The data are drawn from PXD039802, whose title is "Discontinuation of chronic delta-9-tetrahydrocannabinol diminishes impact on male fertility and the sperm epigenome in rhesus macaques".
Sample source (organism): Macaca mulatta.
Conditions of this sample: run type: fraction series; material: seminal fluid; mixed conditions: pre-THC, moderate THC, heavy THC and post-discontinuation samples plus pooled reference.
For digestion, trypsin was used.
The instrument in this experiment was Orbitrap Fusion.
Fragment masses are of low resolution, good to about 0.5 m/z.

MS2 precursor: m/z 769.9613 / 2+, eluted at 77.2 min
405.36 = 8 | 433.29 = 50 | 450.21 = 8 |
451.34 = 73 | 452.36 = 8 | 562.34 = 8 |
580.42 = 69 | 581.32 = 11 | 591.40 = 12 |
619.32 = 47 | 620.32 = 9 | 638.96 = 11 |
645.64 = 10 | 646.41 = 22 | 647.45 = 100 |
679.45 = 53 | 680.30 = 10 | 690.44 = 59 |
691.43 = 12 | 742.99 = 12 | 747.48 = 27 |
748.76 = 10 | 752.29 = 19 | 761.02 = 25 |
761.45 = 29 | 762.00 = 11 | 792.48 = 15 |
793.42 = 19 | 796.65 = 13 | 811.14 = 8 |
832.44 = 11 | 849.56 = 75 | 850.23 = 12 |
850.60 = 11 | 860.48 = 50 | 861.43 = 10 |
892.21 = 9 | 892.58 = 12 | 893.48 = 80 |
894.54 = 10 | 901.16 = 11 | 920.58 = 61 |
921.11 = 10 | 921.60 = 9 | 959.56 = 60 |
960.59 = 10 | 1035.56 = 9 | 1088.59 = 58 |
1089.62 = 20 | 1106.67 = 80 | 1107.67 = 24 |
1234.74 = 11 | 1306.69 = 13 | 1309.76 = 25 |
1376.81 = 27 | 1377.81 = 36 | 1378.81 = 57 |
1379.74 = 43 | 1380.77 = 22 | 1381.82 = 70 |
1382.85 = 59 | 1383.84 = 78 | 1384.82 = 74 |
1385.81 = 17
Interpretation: (+304.21)-QWAGLVEK(+304.21) (99%)
Chemical formula: C59[13C]14H117N13[15N]4O18
Calculated monoisotopic mass: 1537.9114 Da
Mass error: -2.2 ppm
Share of listed intensity explained: 48%
Matched peaks:
405.36 = 8 = a1 | 433.29 = 50 = b1 | 450.21 = 8 = ? |
451.34 = 73 = y1 | 452.36 = 8 = y1 isotope | 562.34 = 8 = y2-H2O |
580.42 = 69 = y2 | 581.32 = 11 = y2 isotope | 591.40 = 12 = a2 |
619.32 = 47 = b2 | 620.32 = 9 = b2 isotope | 638.96 = 11 = ? |
645.64 = 10 = ? | 646.41 = 22 = ? | 647.45 = 100 = ? |
679.45 = 53 = y3 | 680.30 = 10 = y3 isotope | 690.44 = 59 = b3 |
691.43 = 12 = b3 isotope | 742.99 = 12 = ? | 747.48 = 27 = b4 |
748.76 = 10 = ? | 752.29 = 19 = ? | 761.02 = 25 = p-H2O++ |
761.45 = 29 = ? | 762.00 = 11 = ? | 792.48 = 15 = y4 |
793.42 = 19 = ? | 796.65 = 13 = ? | 811.14 = 8 = ? |
832.44 = 11 = ? | 849.56 = 75 = y5 | 850.23 = 12 = ? |
850.60 = 11 = ? | 860.48 = 50 = b5 | 861.43 = 10 = b5 isotope |
892.21 = 9 = ? | 892.58 = 12 = ? | 893.48 = 80 = ? |
894.54 = 10 = ? | 901.16 = 11 = ? | 920.58 = 61 = y6 |
921.11 = 10 = ? | 921.60 = 9 = ? | 959.56 = 60 = b6 |
960.59 = 10 = b6 isotope | 1035.56 = 9 = ? | 1088.59 = 58 = b7 |
1089.62 = 20 = ? | 1106.67 = 80 = y7 | 1107.67 = 24 = y7 isotope |
1234.74 = 11 = ? | 1306.69 = 13 = ? | 1309.76 = 25 = ? |
1376.81 = 27 = ? | 1377.81 = 36 = ? | 1378.81 = 57 = ? |
1379.74 = 43 = ? | 1380.77 = 22 = ? | 1381.82 = 70 = ? |
1382.85 = 59 = ? | 1383.84 = 78 = ? | 1384.82 = 74 = ? |
1385.81 = 17 = ?